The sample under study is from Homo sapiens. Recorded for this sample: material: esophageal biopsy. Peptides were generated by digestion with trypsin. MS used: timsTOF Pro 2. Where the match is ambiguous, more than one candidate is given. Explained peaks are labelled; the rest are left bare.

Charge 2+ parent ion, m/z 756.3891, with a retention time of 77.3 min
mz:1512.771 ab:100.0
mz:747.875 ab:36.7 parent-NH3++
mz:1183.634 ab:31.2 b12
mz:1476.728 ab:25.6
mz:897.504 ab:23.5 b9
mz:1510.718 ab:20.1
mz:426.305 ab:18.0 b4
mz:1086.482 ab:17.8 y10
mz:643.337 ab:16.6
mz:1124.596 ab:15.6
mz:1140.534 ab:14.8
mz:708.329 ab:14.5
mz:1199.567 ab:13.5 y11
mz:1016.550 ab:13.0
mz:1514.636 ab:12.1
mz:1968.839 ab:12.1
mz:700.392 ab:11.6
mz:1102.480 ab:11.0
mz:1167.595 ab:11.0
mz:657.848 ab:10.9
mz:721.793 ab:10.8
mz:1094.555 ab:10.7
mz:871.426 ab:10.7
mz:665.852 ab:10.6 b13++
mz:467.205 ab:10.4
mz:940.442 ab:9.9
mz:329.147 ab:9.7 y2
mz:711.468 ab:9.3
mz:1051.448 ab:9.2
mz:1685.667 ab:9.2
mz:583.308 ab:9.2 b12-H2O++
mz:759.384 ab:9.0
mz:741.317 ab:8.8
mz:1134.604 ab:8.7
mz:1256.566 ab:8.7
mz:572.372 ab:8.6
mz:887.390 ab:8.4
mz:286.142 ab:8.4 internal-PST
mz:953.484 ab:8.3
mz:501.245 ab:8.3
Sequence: ALKLPSTGEGTQFY (probable)
Modified residues: none
Molecular formula: C69H106N16O22
Taxon: Homo sapiens